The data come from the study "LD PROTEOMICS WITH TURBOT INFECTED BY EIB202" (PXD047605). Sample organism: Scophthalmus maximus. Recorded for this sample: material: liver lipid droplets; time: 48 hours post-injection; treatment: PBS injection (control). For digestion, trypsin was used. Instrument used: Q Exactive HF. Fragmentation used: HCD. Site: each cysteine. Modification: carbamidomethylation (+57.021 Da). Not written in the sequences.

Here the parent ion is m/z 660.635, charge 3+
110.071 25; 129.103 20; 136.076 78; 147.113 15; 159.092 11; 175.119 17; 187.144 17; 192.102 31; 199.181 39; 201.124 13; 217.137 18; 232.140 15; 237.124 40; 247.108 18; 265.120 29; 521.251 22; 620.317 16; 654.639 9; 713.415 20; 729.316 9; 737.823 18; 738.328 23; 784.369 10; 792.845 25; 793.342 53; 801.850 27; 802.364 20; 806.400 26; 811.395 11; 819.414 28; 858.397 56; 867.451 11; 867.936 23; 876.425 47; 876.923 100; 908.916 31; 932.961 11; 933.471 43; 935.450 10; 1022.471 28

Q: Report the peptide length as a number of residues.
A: Residue count: 16.

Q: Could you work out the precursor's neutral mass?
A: 1978.883 Da, obtained as 3 × (m/z − 1.00728).

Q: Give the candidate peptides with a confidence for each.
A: YTIQEEGHSEWVSCVR
Confidence in the match: 0.99

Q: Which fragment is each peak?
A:
  110.071 immonium H
  136.076 immonium Y
  159.092 immonium W
  175.119 y1
  237.124 a2
  247.108 b2-H2O
  265.120 b2
  521.251 y4
  620.317 y5
  654.639 prec-H2O^3+
  729.316 y12-NH3^2+
  737.823 y12^2+
  738.328 y12^2+ iso1
  792.845 y13-H2O^2+
  793.342 y13-NH3^2+
  801.850 y13^2+
  806.400 y6
  858.397 y14^2+
  908.916 y15^2+
  935.450 y7
  1022.471 y8